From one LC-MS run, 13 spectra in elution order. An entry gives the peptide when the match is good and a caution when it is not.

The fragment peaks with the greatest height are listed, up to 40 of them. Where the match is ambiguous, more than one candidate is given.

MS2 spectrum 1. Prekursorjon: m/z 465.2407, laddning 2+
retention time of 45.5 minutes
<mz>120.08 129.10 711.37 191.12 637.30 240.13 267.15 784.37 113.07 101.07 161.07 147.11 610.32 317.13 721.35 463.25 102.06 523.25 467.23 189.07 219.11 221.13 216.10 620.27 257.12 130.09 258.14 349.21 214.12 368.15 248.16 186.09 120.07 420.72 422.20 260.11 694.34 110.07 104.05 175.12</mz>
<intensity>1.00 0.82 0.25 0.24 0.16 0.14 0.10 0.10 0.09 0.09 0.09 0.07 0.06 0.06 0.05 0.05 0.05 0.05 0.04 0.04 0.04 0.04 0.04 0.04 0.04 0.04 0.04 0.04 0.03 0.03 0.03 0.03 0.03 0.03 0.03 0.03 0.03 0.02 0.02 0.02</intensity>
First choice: AFTFNTTK
Confidence: high, 99%
Also possible: -
Annotated peaks: F immonium at 120.08; y1-H2O at 129.10; y1-NH3 at 130.09; y1 at 147.11; a2 at 191.12; int(NT) at 216.10; b2 at 219.11; y2 at 248.16; y3 at 349.21; y7-H2O^2+ at 420.72; y4 at 463.25; b4 at 467.23; y5 at 610.32; y6-NH3 at 694.34; y6 at 711.37

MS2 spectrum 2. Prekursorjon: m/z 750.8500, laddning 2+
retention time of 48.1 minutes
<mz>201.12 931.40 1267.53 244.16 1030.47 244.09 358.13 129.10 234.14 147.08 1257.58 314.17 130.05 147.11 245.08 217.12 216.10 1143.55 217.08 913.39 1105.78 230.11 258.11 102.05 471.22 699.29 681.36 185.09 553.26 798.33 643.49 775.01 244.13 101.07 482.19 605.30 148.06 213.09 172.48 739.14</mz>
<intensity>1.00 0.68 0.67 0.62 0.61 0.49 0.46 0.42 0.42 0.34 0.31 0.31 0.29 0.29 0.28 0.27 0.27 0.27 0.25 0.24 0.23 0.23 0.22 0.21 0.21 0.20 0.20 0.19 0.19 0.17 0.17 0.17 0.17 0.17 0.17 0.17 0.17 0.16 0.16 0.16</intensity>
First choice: NENIVYASPAADSK with a sodium ion in place of a proton (+21.982 Da); the site is not settled
Confidence: low, 40%
Also possible: -
Annotated peaks: E immonium at 102.05; y1-H2O at 129.10; y1 at 147.11; int(SP) at 185.09; a2 at 216.10; y2-NH3 at 217.12; y2 at 234.14; b2 at 244.09; b3 at 358.13; b4 at 471.22; b5-NH3 at 553.26; y9-H2O at 913.39; y9 at 931.40; y10 at 1030.47; y11 at 1143.55; y12 at 1257.58; b12 at 1267.53

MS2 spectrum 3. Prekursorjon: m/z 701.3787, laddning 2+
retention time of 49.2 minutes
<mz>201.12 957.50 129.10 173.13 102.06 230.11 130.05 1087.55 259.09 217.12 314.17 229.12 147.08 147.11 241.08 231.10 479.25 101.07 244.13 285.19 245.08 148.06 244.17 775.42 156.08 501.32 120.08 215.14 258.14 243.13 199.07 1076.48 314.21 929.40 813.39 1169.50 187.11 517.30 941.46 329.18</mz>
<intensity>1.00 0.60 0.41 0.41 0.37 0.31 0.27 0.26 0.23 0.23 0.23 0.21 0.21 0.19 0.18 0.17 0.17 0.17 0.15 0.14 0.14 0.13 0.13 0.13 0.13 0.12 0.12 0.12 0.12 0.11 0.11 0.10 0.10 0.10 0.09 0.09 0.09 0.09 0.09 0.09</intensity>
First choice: SLIEQQNAELQK at M+1
Confidence: medium, 65%
Also possible: -
Annotated peaks: Q immonium at 101.07; E immonium at 102.06; y1-H2O at 129.10; y1 at 147.11; a2 at 173.13; b2 at 201.12; y2-NH3 at 258.14; int(AEL) at 314.17; b3 at 314.21; y4 at 517.30; b7 at 813.39; y8-NH3 at 941.46; y9 at 1087.55

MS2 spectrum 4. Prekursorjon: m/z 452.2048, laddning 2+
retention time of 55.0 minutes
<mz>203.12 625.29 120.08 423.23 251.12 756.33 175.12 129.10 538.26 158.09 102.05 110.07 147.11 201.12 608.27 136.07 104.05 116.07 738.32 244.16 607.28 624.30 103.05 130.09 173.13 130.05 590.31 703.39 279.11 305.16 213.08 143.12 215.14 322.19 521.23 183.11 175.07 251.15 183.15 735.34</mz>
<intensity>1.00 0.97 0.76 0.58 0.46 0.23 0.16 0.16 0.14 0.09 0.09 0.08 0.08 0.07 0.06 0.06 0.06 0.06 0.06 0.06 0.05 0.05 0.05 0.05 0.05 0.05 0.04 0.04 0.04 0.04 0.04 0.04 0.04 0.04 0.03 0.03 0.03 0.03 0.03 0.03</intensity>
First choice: FMSN(deam)TFR
Confidence: high, 99%
Also possible: -
Annotated peaks: M immonium at 104.05; F immonium at 120.08; y1 at 175.12; a2 at 251.12; b2 at 279.11; y2-NH3 at 305.16; y2 at 322.19; y3 at 423.23; y4-NH3 at 521.23; y4 at 538.26; y5-H2O at 607.28; y5-NH3 at 608.27; y5 at 625.29; y6-H2O at 738.32; y6 at 756.33

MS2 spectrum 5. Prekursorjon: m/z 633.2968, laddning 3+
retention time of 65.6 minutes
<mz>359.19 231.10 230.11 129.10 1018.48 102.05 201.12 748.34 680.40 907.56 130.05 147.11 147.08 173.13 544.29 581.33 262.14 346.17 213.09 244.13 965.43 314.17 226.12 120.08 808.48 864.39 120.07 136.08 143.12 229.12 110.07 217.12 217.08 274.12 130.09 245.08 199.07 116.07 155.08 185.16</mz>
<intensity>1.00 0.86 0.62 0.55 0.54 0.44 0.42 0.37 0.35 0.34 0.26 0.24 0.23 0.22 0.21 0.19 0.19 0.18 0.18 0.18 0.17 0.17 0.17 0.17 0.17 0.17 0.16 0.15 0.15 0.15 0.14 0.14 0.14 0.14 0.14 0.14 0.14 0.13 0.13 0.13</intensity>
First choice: KGGFPGM(ox)GMPGNMNNLMK at M+1
Confidence: medium, 75%
Also possible: -
Annotated peaks: F immonium at 120.08; y1-H2O at 129.10; y1-NH3 at 130.09; y1 at 147.11; b3-NH3 at 226.12; b7^2+ at 346.17; b6 at 544.29; b8 at 748.34; y9 at 1018.48

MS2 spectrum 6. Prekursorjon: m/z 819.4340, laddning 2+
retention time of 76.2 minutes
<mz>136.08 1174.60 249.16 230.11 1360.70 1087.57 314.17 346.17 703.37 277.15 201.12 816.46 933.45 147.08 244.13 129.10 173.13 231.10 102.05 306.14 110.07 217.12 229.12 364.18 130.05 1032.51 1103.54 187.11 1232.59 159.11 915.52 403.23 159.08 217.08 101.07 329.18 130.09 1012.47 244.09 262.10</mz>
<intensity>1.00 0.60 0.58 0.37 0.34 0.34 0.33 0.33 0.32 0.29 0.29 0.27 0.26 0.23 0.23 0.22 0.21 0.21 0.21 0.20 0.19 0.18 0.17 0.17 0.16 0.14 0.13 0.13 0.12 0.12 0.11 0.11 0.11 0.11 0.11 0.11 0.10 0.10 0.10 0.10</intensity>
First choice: YLSVSGDVINSVQGAK at M+1
Confidence: high, 99%
Also possible: -
Annotated peaks: Q immonium at 101.07; y1-H2O at 129.10; y1-NH3 at 130.09; Y immonium at 136.08; int(SV-CO) at 159.11; int(SV) at 187.11; y2-NH3 at 201.12; int(VSG) at 244.13; a2 at 249.16; b2 at 277.15; b3-H2O at 346.17; b3 at 364.18; y4 at 403.23; y7 at 703.37; y9 at 915.52; y11 at 1087.57; y12 at 1174.60; y14 at 1360.70

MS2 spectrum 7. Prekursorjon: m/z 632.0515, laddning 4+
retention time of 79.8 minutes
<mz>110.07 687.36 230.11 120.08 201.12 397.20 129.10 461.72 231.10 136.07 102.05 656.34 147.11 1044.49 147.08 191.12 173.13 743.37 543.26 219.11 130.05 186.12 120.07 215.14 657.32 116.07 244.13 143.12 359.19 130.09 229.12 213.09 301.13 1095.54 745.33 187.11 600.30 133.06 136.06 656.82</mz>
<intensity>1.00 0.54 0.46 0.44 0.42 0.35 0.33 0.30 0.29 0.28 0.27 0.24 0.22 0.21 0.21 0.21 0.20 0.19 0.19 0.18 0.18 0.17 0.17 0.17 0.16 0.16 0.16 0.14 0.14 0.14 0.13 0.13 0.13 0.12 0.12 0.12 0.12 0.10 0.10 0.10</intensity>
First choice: HYELIHEIYNLCDGHPDSQIK at M+1
Confidence: fairly high, 90%
Also possible: -
Annotated peaks: E immonium at 102.05; H immonium at 110.07; y1-H2O at 129.10; y1-NH3 at 130.09; Y immonium at 136.07; y1 at 147.11; b2 at 301.13; b6^2+ at 397.20; b7^2+ at 461.72; b4 at 543.26; b5 at 656.34; b10^2+ at 656.82; b10^2+ 13C at 657.32; y6 at 687.36; y13^2+ at 745.33

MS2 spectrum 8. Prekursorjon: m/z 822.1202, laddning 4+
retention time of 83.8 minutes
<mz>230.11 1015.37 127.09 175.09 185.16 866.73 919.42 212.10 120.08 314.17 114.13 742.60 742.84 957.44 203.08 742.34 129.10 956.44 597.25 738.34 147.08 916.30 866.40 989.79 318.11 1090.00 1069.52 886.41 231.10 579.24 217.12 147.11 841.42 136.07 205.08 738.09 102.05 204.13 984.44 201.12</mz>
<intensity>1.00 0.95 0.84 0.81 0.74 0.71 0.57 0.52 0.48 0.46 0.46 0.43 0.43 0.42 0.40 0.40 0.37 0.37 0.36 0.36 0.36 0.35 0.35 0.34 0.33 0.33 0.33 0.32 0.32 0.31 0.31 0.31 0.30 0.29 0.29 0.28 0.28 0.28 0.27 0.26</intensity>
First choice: AMDPNSAGSQFFIM(ox)HEN(deam)SPHLDGQYAAFGK at M+1
Confidence: low, 45%
Also possible: AMDPNSAGSQFFIM(ox)HENSPHLDGQYAAFGK at M+2, very low, 35%
A deamidated peptide is hard to tell from a heavier isotope of the unmodified one.
Annotated peaks (top candidate): E immonium at 102.05; F immonium at 120.08; y1-H2O at 129.10; Y immonium at 136.07; y1 at 147.11; a2 at 175.09; b2 at 203.08; y2 at 204.13; b3 at 318.11; y8 at 841.42; y23^3+ at 866.73; y16^2+ at 886.41; y25^3+ at 919.42; y9 at 956.44; y26^3+ at 957.44; y27^3+ at 989.79; y10 at 1069.52; y19^2+ at 1090.00

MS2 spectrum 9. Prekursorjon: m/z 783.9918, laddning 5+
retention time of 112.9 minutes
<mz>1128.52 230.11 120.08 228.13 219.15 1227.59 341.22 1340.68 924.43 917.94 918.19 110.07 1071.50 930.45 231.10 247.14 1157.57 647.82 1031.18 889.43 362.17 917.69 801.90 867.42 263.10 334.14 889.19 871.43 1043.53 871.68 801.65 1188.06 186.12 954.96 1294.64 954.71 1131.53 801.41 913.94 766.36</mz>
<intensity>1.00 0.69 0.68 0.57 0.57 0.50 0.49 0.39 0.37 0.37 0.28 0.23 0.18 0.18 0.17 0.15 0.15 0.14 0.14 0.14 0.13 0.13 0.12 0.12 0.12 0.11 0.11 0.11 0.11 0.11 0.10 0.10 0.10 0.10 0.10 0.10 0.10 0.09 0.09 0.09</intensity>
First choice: VFDAFDQPLHASLEHEHYVTGLIHNIYDAAYTVK at M+2
Confidence: low, 60%
Also possible: -
Annotated peaks: H immonium at 110.07; F immonium at 120.08; a2 at 219.15; b2 at 247.14; int(FDA) at 334.14; b3 at 362.17; y11^2+ at 647.82; y8 at 930.45; y27^3+ at 1031.18; y9 at 1043.53; y10 at 1157.57; y11 at 1294.64

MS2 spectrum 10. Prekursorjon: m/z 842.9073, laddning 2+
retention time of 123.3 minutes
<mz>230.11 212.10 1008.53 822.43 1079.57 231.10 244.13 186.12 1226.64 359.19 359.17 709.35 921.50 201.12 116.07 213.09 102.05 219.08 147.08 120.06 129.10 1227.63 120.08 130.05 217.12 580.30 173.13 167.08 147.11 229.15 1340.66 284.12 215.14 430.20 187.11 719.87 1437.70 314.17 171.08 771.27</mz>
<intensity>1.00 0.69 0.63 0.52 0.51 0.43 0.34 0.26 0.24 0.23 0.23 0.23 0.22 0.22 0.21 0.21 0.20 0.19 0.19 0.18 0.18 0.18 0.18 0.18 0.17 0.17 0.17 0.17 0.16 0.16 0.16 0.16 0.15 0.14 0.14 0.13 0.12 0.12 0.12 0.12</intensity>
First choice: DMPNFASVLENYGVK at M+1
Confidence: high, 98%
Also possible: -
Annotated peaks: E immonium at 102.05; F immonium at 120.08; y1-H2O at 129.10; y1 at 147.11; a2 at 219.08; y2-NH3 at 229.15; int(PNF) at 359.17; int(PNFA) at 430.20; y5 at 580.30; y6 at 709.35; y7 at 822.43; y8 at 921.50; y9 at 1008.53; y10 at 1079.57; y11 at 1226.64; y12 at 1340.66

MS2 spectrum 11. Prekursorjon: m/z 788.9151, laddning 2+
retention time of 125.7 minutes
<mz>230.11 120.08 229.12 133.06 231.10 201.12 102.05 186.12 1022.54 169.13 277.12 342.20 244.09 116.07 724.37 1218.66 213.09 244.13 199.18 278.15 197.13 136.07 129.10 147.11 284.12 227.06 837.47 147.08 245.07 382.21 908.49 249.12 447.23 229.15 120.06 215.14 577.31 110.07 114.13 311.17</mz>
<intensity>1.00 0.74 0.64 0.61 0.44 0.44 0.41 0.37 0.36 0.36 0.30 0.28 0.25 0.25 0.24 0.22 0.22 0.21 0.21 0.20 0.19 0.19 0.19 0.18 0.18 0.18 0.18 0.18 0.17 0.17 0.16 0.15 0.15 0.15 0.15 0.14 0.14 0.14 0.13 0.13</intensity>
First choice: IDEPVNAIFWIMK at M+1
Confidence: high, 99%
Also possible: -
Annotated peaks: E immonium at 102.05; F immonium at 120.08; y1-H2O at 129.10; y1 at 147.11; a2 at 201.12; b2 at 229.12; y2 at 278.15; int(PVN) at 311.17; int(PVNA) at 382.21; y4 at 577.31; y5 at 724.37; y6 at 837.47; y7 at 908.49; y8 at 1022.54; y10 at 1218.66

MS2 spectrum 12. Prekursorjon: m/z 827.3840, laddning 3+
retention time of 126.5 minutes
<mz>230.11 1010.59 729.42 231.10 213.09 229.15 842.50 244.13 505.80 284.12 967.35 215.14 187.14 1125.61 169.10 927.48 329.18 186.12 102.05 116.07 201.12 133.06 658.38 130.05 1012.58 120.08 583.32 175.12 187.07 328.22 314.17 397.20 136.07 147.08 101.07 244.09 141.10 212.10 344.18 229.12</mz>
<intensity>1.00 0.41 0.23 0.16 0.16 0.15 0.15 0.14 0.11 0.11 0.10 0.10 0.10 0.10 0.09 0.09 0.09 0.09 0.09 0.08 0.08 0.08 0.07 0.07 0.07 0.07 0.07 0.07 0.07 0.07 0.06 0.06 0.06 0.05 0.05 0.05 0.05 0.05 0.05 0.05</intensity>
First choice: DAQDYENMMNAADPAIAQELLR at M+1
Confidence: fairly high, 85%
Also possible: -
Annotated peaks: Q immonium at 101.07; E immonium at 102.05; Y immonium at 136.07; y1 at 175.12; b2 at 187.07; int(ADP) at 284.12; int(DPAI) at 397.20; y9^2+ at 505.80; y5 at 658.38; y6 at 729.42; y7 at 842.50; b8 at 967.35; y9 at 1010.59; y10 at 1125.61

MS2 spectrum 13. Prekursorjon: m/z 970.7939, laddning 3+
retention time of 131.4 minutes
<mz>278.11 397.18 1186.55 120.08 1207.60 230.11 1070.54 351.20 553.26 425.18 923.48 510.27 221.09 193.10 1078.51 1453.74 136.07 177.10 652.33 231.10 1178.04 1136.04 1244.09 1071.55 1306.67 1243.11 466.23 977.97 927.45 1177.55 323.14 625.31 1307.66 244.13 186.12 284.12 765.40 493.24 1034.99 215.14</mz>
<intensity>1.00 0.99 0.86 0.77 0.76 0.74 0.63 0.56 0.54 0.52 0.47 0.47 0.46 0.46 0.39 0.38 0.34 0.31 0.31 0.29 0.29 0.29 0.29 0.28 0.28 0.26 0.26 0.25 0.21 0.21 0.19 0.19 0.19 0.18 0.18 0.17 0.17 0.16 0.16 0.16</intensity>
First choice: GYGFITDSNTGEDVFVHFSAIVSN(deam)GFK at M+1
Confidence: fairly high, 90%
Also possible: -
Annotated peaks: F immonium at 120.08; Y immonium at 136.07; a2 at 193.10; int(IT) at 215.14; b2 at 221.09; b3 at 278.11; y3 at 351.20; a4 at 397.18; b4 at 425.18; y4 at 466.23; y5 at 553.26; y6 at 652.33; y7 at 765.40; y9 at 923.48; y17^2+ at 927.45; y18^2+ at 977.97; y19^2+ at 1034.99; y10 at 1070.54; y20^2+ at 1078.51; y22-H2O^2+ at 1177.55; y22-NH3^2+ at 1178.04; y22^2+ at 1186.55; y11 at 1207.60; y12 at 1306.67; y13 at 1453.74

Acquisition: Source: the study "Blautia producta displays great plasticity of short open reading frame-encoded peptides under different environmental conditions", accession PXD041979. Source organism: Blautia producta ATCC 27340 = DSM 2950. Sample details: strain: DSM 2950; genome: CP039126; material: cells; time: exponential phase; medium: YCFA; extract: low-molecular-weight fraction, basic depletion (ACN/TEAB). Digestion: trypsin. Fragment ions were generated by HCD.